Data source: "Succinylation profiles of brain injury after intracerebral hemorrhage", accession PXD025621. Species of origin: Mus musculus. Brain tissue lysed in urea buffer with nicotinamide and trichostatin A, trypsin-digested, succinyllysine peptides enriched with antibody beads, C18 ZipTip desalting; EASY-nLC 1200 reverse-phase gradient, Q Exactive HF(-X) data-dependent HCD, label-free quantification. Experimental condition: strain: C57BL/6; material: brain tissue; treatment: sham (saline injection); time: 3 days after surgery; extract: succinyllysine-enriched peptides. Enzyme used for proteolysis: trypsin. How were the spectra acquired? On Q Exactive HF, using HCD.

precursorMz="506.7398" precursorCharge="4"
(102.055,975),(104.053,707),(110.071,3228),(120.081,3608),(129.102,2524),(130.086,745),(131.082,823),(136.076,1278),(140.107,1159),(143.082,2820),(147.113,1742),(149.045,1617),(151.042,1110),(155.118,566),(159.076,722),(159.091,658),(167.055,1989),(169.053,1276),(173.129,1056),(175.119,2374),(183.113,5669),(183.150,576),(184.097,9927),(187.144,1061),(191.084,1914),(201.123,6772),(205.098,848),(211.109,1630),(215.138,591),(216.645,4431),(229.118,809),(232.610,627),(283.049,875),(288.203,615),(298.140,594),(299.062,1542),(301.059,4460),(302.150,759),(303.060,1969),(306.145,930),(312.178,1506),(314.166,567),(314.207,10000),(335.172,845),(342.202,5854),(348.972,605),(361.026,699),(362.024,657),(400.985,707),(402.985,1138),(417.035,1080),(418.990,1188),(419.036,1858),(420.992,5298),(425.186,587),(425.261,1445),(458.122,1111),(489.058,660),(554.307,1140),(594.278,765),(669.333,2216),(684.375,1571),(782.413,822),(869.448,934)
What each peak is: y1 +R (175.119), y2 +H (312.178), y3 +L (425.261), y4 +E (554.307), y5 +D (669.333), y5^2 (335.172), y6 +L (782.413), y7 +S (869.448), b2 +EV (229.118), b2-H2O (211.109), b3-H2O (298.140), a1 (102.055), a2 (201.123), internal-LSL (314.207), immonium M (104.053), immonium H (110.071)
ID: EVSMDDHK[Succinyl]LSLDELHR (99%)
Molecular formula: C84H134N24O32S | Precursor mass error: -0.8 ppm | Matched intensity: 30% | Backbone bonds with an ion: 8 of 15 | Protein's organism: Mus musculus